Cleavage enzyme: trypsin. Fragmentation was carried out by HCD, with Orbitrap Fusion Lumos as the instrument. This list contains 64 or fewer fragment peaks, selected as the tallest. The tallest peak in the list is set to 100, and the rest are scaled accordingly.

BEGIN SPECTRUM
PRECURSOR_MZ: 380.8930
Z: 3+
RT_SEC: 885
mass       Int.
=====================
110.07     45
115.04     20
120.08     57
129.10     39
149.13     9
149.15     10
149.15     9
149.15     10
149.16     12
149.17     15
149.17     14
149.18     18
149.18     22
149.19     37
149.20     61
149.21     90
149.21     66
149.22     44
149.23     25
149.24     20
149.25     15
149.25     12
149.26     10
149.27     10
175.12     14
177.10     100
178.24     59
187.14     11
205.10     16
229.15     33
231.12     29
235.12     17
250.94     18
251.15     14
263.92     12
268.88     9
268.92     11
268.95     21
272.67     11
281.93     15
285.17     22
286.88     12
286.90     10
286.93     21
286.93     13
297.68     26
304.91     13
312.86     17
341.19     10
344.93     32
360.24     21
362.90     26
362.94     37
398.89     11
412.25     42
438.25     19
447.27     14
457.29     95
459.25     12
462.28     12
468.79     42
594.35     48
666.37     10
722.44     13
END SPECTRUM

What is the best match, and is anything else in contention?
GFLTKHPGKR
Estimated probability: 99%

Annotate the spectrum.
177.10 = a2, 457.29 = y4, 120.08 = immonium F, 594.35 = y5, 110.07 = immonium H, 412.25 = y7(2+), 468.79 = y8(2+), 229.15 = y4(2+), 297.68 = y5(2+), 360.24 = y3, 312.86 = y8(3+), 205.10 = b2, 175.12 = y1, 722.44 = y6, 666.37 = b6-H2O